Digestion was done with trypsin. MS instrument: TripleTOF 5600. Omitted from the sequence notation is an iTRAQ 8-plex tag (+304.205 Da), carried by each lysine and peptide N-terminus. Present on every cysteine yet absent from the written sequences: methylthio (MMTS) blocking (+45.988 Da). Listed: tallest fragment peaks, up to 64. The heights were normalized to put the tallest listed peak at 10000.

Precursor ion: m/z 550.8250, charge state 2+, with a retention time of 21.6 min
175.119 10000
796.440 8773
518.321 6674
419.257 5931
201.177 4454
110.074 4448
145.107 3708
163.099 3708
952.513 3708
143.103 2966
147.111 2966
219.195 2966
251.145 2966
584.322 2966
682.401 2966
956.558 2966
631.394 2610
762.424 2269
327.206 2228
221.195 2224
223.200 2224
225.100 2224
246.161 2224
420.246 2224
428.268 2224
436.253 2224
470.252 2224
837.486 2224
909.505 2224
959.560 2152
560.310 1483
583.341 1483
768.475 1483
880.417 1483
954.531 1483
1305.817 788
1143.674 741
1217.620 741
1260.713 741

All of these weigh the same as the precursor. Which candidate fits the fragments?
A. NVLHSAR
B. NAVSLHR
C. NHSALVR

A
Matching b and y ions: 8 for A, 3 for B and 3 for C.

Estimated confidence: 0.99
Peak assignments: 175.119: y1; 246.161: y2; 470.252: y4; 583.341: y5; 682.401: y6; 419.257: b1; 518.321: b2; 768.475: b4; 837.486: b5-H2O; 909.505: b6-NH3; 110.074: H immonium